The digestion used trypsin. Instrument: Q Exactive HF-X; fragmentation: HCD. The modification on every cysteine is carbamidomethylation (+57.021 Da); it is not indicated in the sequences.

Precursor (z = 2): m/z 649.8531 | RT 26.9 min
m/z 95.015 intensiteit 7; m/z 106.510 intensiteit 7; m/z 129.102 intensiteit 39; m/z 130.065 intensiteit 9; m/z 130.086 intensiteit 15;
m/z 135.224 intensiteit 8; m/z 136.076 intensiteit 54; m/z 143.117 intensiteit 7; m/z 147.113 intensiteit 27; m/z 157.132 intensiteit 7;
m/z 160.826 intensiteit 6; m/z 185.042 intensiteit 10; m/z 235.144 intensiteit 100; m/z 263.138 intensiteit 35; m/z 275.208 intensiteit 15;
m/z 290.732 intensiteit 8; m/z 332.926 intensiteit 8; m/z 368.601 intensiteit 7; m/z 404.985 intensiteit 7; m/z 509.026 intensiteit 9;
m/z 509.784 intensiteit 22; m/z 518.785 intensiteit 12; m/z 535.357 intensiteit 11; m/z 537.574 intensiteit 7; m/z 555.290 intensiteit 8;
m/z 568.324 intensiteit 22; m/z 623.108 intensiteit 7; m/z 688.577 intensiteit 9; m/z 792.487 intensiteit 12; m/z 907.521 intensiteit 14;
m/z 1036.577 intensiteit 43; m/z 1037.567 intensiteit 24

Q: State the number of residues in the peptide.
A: It contains 10 residues.

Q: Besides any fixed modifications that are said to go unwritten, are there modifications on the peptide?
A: Negative.

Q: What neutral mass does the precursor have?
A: 1297.692 Da, calculated as (m/z − 1.00728) × 2.

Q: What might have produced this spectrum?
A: YVEDKEFLKK
Conf.: almost certain

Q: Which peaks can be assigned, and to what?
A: 235.144 [a_2]; 136.076 [imm. Y]; 1036.577 [y_8]; 129.102 [y_1-H2O]; 263.138 [b_2]; 147.113 [y_1]; 568.324 [y_9^2]; 509.784 [y_8-H2O^2]; 275.208 [y_2]; 130.086 [y_1-NH3]; 907.521 [y_7]; 518.785 [y_8^2]; 792.487 [y_6]; 535.357 [y_4]

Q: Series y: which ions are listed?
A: y1, y2, y4, y6, y7, y8 and y9.

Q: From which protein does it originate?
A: Glycogen phosphorylase (GPH1, P06738), residues 580 to 589.